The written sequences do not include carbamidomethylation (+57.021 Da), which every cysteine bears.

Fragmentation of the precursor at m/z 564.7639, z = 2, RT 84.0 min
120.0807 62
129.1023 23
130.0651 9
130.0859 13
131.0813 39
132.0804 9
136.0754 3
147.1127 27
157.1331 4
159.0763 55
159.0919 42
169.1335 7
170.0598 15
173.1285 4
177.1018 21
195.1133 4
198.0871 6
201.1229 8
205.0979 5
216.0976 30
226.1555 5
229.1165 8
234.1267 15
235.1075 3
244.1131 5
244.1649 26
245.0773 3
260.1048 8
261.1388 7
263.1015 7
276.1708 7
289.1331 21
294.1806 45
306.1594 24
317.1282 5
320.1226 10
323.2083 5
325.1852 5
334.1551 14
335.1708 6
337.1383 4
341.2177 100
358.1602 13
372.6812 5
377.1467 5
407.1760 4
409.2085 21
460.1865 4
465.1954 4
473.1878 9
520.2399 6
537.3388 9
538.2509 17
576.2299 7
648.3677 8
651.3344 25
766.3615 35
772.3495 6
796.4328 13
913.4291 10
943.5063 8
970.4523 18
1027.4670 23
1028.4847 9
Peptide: TGGFDLEDFK - 99%
Modified residues: none; Monoisotopic mass: 1127.5135 Da; Explained intensity: 57%; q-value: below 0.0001; Protein's organism: Cupriavidus metallidurans; Neutral mass: 1127.513 Da; Order not fixed by the main ion series: none
Marked peaks: 147.1127 [y1]; 294.1806 [y2]; 409.2085 [y3]; 538.2509 [y4]; 651.3344 [y5]; 766.3615 [y6]; 913.4291 [y7]; 970.4523 [y8]; 1027.4670 [y9]; 159.0763 [b2]; 216.0976 [b3]; 129.1023 [y1-H2O]; 130.0859 [y1-NH3]; 276.1708 [y2-H2O]; 520.2399 [y4-H2O]; 198.0871 [b3-H2O]; 460.1865 [b5-H2O]; 131.0813 [a2]; 177.1018 [internal-GF-CO]; 201.1229 [internal-DL-CO]; 205.0979 [internal-GF]; 229.1165 [internal-DL]; 235.1075 [internal-FD-CO]; 245.0773 [internal-ED]; 263.1015 [internal-FD]; 320.1226 [internal-GFD]; 358.1602 [internal-DLE]; 377.1467 [internal-GGFD]; 473.1878 [internal-DLED]; 120.0807 [imm(F)]
Looks chimeric with: WFMQPVPPK (2+), giving 244.1649 [y2]; 334.1551 [b2]; 341.2177 [y3]; 465.1954 [b3]; 537.3388 [y5]; 796.4328 [y7]; 943.5063 [y8]

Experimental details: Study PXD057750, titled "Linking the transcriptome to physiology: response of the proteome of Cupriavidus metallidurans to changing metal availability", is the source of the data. Taxon: Cupriavidus metallidurans CH34. Enzyme: trypsin. Instrument: Orbitrap Exploris 480; fragmentation: HCD.